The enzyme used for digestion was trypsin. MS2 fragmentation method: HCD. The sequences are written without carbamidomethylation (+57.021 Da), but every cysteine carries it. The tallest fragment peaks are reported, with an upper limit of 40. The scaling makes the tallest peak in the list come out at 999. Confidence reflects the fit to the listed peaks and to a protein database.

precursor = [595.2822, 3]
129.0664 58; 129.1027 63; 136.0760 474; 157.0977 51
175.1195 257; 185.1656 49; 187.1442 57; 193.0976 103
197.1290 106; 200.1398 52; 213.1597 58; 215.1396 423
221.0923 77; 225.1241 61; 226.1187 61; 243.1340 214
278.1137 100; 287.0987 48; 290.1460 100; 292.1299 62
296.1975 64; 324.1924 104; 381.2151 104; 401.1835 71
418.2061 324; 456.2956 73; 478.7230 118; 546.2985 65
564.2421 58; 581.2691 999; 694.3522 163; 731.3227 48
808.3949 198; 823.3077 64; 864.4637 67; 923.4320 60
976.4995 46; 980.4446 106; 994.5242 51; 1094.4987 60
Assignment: ELVGYGANGDNIYQDR, confident
Mods: none | Formula: C76H114N22O28 | Share of listed intensity explained: 84% | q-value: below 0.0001
Identified fragments:
- int GA, 129.07
- int VG-CO, 129.10
- Y immonium, 136.08
- int VG, 157.10
- y1, 175.12
- int LV-CO, 185.17
- int GY-CO, 193.10
- int LV, 213.16
- a2, 215.14
- int GY, 221.09
- b2-H2O, 225.12
- b2, 243.13
- int GYG, 278.11
- int NGD, 287.10
- y2, 290.15
- int YQ, 292.13
- b3-H2O, 324.19
- b4-H2O, 381.22
- y3-NH3, 401.18
- y3, 418.21
- y4-NH3, 564.24
- y4, 581.27
- y5, 694.35
- y6, 808.39
- y7, 923.43
- y8, 980.44
- y9, 1094.50